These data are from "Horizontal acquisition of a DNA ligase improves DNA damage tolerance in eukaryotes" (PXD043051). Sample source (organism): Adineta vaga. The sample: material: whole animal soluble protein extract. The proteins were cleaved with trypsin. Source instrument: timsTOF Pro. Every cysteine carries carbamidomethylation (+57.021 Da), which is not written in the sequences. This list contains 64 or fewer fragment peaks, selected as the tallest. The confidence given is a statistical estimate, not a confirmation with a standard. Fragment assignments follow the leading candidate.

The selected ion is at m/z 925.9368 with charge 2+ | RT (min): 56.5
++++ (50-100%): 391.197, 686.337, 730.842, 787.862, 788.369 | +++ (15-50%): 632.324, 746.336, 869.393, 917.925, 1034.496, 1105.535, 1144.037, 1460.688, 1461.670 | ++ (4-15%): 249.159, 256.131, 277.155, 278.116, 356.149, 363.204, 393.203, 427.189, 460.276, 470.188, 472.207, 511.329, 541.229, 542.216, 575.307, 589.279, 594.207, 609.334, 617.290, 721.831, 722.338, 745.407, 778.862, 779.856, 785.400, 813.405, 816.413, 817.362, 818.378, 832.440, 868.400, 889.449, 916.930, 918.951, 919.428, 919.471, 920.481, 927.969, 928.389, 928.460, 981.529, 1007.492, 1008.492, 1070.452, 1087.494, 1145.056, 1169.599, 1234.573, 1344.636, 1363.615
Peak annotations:
* 460.276 = y4
* 575.307 = y5 +D
* 632.324 = y6 +G
* 745.407 = y7 +L
* 832.440 = y8 +S
* 919.471 = y9 +S
* 1034.496 = y10 +D
* 1105.535 = y11 +A
* 1234.573 = y12 +E
* 1363.615 = y13 +E
* 1460.688 = y14 +P
* 730.842 = y14^2
* 787.862 = y15^2 +N
* 869.393 = y16^2 +Y
* 277.155 = b2 +IY
* 391.197 = b3 +N
* 617.290 = b5 +PE
* 746.336 = b6 +E
* 817.362 = b7 +A
* 721.831 = y14-18^2
* 778.862 = y15-18^2
* 249.159 = a2
* 363.204 = a3
* 916.930 = precursor-18^2
* 470.188 = int NPEE
* 788.369 = y15^2 M+1
Suggested sequence: IYNPEEADSSLGDALEK [secure]
Modifications: none
Elemental formula: C79H123N19O32
Calculated monoisotopic mass: 1849.8582 Da
Matched intensity: 62%
Cleavages seen: 13 of 16
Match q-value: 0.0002
Precursor neutral mass: 1849.859 Da
Termini: one end was not made by the enzyme
Order not fixed by the main ion series: A14-K17